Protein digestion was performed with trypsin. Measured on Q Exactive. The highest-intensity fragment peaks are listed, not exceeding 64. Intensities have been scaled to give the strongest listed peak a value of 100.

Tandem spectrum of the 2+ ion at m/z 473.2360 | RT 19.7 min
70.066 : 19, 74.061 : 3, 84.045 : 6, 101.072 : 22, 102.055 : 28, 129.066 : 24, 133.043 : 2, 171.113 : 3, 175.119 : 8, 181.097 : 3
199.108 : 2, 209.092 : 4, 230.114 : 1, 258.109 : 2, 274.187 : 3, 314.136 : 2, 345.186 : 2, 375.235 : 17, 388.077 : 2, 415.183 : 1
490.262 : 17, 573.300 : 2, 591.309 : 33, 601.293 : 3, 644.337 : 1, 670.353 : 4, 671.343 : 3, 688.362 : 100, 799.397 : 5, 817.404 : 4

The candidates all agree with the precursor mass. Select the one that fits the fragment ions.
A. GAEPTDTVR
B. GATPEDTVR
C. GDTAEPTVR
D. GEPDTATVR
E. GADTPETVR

Chosen: A (GAEPTDTVR).

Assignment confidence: 0.99
Identified fragments:
688.362 y6
591.309 y5
102.055 immonium E
129.066 b2
101.072 a2
70.066 immonium P
375.235 y3
490.262 y4
175.119 y1
84.045 immonium E-H2O
799.397 y7-H2O
670.353 y6-H2O
817.404 y7
181.097 internal-PT-H2O
274.187 y2
171.113 internal-PT-CO
74.061 immonium T
258.109 b3
314.136 internal-PTD
573.300 y5-H2O
199.108 internal-PT
415.183 internal-PTDT
230.114 a3